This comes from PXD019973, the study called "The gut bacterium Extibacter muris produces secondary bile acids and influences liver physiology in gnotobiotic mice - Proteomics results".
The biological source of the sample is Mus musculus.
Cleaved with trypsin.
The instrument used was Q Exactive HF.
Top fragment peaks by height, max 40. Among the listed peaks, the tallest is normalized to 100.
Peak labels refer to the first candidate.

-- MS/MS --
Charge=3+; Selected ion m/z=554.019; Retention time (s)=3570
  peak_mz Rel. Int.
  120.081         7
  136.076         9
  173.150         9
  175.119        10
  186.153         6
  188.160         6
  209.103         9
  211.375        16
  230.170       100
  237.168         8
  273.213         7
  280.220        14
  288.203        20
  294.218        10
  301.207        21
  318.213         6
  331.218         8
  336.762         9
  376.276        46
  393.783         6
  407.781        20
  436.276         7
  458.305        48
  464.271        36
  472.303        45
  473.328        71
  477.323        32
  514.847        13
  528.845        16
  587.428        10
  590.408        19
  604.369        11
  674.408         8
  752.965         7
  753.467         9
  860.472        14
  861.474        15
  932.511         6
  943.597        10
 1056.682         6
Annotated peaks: [(230.170, "whole tag"), (473.328, "y(2)"), (376.276, "y(1)"), (472.303, "b(4)(2+)"), (407.781, "b(3)(2+)"), (528.845, "b(5)(2+)"), (604.369, "y(3)"), (943.597, "b(4)"), (587.428, "b(1)"), (294.218, "b(1)(2+)"), (237.168, "y(2)(2+)"), (1056.682, "b(5)")]
Peptide matches: {"(tmt)-K(tmt)INELMPK(tmt)": "almost certain"}
Chemical formula: C67[13C]12H137N14[15N]3O18S
Intensity explained: 48%
Backbone bonds with an ion: 6 of 7
Source protein: Mesencephalic astrocyte-derived neurotrophic factor (Manf, Q9CXI5)
Location: 160-167
Organism: Mus musculus